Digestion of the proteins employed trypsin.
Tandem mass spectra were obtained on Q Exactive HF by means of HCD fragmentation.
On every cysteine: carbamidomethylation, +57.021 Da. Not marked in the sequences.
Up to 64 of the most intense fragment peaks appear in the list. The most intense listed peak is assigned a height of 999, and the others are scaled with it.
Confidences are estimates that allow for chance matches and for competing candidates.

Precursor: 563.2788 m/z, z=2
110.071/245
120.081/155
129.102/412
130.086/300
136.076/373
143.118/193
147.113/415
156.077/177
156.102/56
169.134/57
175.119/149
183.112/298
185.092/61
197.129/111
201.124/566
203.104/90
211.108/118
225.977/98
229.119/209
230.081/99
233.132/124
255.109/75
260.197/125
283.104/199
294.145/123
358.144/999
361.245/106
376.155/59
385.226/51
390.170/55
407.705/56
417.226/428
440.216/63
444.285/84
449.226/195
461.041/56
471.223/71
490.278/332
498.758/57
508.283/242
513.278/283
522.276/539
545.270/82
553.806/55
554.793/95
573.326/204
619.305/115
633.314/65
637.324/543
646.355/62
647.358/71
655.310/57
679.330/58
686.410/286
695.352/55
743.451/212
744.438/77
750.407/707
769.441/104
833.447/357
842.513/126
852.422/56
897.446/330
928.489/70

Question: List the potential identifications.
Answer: EVM[+15.9949]LEM[+15.9949]TLK
P(correct): 99%

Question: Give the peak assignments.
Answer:
mz,ion
358.144,b3-H2O
750.407,y6
201.124,a2
637.324,y5
417.226,y7-CH4SO++
147.113,y1
129.102,y1-H2O
833.447,y7-CH4SO
897.446,y7
130.086,y1-NH3
686.410,y6-CH4SO
508.283,y4
229.119,b2
573.326,y5-CH4SO
449.226,y7++
260.197,y2
211.108,b2-H2O
619.305,y5-H2O
361.245,y3
444.285,y4-CH4SO
471.223,b4-H2O
440.216,y7-H2O++
376.155,b3
498.758,y8++
390.170,internal M[+15.9949]LE